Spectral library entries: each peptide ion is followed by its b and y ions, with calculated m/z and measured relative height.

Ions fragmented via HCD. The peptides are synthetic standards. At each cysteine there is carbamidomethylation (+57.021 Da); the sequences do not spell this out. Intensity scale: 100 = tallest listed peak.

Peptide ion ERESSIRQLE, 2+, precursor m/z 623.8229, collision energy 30
429.725	10	b(7)++
550.296	20	b(9)++
559.302	100	y(9)++
961.495	10	y(8)+

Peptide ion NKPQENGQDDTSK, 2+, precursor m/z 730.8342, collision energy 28
147.113	8	y(1)+
234.145	7	y(2)+
243.145	25	b(2)+
335.193	8	y(3)+
450.219	5	y(4)+
565.246	3	y(5)+
597.299	1	b(5)+
609.765	71	y(11)++
673.813	11	y(12)++
750.326	4	y(7)+
864.369	10	y(8)+
993.412	8	y(9)+
1011.449	4	b(9)+
1121.471	3	y(10)+
1126.476	4	b(10)+
1218.523	100	y(11)+
1227.524	1	b(11)+
1314.556	2	b(12)+

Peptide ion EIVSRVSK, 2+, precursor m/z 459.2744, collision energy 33
243.134	25	b(2)+
288.677	12	y(5)++
338.211	15	y(6)++
394.753	2	y(7)++
489.314	18	y(4)+
576.346	100	y(5)+
675.415	93	y(6)+

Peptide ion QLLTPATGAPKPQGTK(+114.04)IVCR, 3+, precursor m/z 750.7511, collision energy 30
175.119	2	y(1)+
242.150	13	b(2)+
355.234	8	b(3)+
434.218	1	y(3)+
456.282	4	b(4)+
547.302	1	y(4)+
586.814	10	y(9)++
650.861	1	y(10)++
699.388	14	y(11)++
734.906	3	y(12)++
763.417	8	y(13)++
813.941	17	y(14)++
849.459	9	y(15)++
897.986	100	y(16)++
947.509	3	y(7)+
948.510	24	y(17)++
1005.052	19	y(18)++
1061.594	2	y(19)++
1075.568	1	y(8)+
1172.620	15	y(9)+
1397.768	6	y(11)+

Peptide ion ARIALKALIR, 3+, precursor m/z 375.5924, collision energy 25
175.119	7	y(1)+
228.146	2	b(2)+
236.666	3	y(4)++
288.203	16	y(2)+
300.713	10	y(5)++
327.227	3	b(6)++
341.230	3	b(3)+
357.255	1	y(6)++
362.745	20	b(7)++
401.287	37	y(3)+
412.267	27	b(4)+
419.287	3	b(8)++
449.316	2	y(8)++
472.324	100	y(4)+
525.351	74	b(5)+
527.366	2	y(9)++
600.419	14	y(5)+
653.446	14	b(6)+
724.483	1	b(7)+

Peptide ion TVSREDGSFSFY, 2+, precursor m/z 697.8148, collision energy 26
182.081	61	y(1)+
201.123	25	b(2)+
329.150	99	y(2)+
416.182	13	y(3)+
416.693	3	b(8)++
444.257	4	b(4)+
490.228	8	b(9)++
533.744	27	b(10)++
563.250	5	y(4)+
573.299	4	b(5)+
607.278	8	b(11)++
688.326	14	b(6)+
745.348	7	b(7)+
832.380	25	b(8)+
979.448	52	b(9)+
1066.480	100	b(10)+
1107.474	2	y(9)+
1194.506	25	y(10)+
1213.548	38	b(11)+

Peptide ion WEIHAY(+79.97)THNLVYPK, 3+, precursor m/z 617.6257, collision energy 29
147.113	18	y(1)+
244.166	100	y(2)+
316.129	58	b(2)+
407.229	34	y(3)+
435.745	7	y(7)++
506.297	6	y(4)+
559.726	16	b(8)++
616.748	42	b(9)++
619.381	16	y(5)+
637.309	5	b(5)+
643.302	33	y(10)++
673.290	60	b(10)++
711.832	64	y(11)++
722.824	41	b(11)++
733.424	22	y(6)+
768.374	59	y(12)++
804.356	22	b(12)++
832.895	13	y(13)++
1285.598	12	y(10)+

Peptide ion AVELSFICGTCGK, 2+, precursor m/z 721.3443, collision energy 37
147.113	7	y(1)+
171.113	100	b(2)+
204.134	14	y(2)+
300.155	49	b(3)+
364.165	55	y(3)+
465.213	23	y(4)+
500.271	1	b(5)+
522.234	48	y(5)+
682.265	93	y(6)+
795.349	45	y(7)+
942.417	26	y(8)+
1029.449	42	y(9)+
1142.533	13	y(10)+
1271.576	8	y(11)+

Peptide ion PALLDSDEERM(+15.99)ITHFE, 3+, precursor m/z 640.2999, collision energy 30
148.060	17	y(1)+
169.097	100	b(2)+
282.181	57	b(3)+
295.129	32	y(2)+
395.265	6	b(4)+
432.188	22	y(3)+
510.292	10	b(5)+
539.753	8	y(8)++
604.274	10	y(9)++
637.290	6	b(11)++
646.320	3	y(5)+
705.304	25	y(11)++
712.351	8	b(7)+
744.356	8	b(13)++
762.817	47	y(12)++
812.885	8	b(14)++
819.359	60	y(13)++
875.901	77	y(14)++
911.420	55	y(15)++
1207.541	3	y(9)+

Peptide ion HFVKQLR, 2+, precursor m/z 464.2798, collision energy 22
175.119	6	y(1)+
285.135	73	b(2)+
384.203	13	b(3)+
395.750	49	y(6)++
416.262	7	y(3)+
544.357	24	y(4)+
643.425	100	y(5)+
753.441	3	b(6)+
790.493	57	y(6)+

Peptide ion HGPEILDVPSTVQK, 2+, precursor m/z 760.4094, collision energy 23
147.113	26	y(1)+
195.088	77	b(2)+
275.171	50	y(2)+
374.240	9	y(3)+
421.183	13	b(4)+
475.287	8	y(4)+
534.267	35	b(5)+
647.351	28	b(6)+
659.372	100	y(6)+
663.369	36	y(12)++
691.880	55	y(13)++
758.441	83	y(7)+
762.378	85	b(7)+
861.446	97	b(8)+
873.468	38	y(8)+
986.552	50	y(9)+
1045.531	6	b(10)+
1099.636	18	y(10)+
1146.579	15	b(11)+
1228.678	6	y(11)+
1245.647	41	b(12)+
1325.731	55	y(12)+
1373.706	17	b(13)+
1382.753	30	y(13)+

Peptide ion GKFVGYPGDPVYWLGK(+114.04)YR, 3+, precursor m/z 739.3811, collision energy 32
175.119	8	y(1)+
186.124	7	b(2)+
333.192	4	b(3)+
338.182	5	y(2)+
375.716	3	y(5)++
432.261	7	b(4)+
461.227	2	b(9)++
468.756	3	y(6)++
489.282	2	b(5)+
509.753	3	b(10)++
550.288	3	y(7)++
580.320	8	y(3)+
637.342	100	y(4)+
648.348	4	y(9)++
652.345	26	b(6)+
734.373	2	y(11)++
749.398	2	b(7)+
750.426	65	y(5)+
782.899	11	y(12)++
806.420	2	b(8)+
864.431	3	y(13)++
921.446	26	b(9)+
936.505	56	y(6)+
1018.499	4	b(10)+
1099.568	48	y(7)+
1117.568	18	b(11)+
1198.637	3	y(8)+
1280.631	12	b(12)+
1295.690	7	y(9)+
1466.710	2	b(13)+
1467.738	3	y(11)+
1564.791	2	y(12)+

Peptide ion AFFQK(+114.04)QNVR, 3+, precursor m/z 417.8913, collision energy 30
175.119	47	y(1)+
219.113	33	b(2)+
274.187	21	y(2)+
366.181	3	b(3)+
368.692	2	b(5)++
379.717	13	y(5)++
388.230	62	y(3)+
443.746	11	y(6)++
494.240	2	b(4)+
516.289	86	y(4)+
517.281	41	y(7)++
590.815	3	y(8)++
758.427	100	y(5)+
886.485	23	y(6)+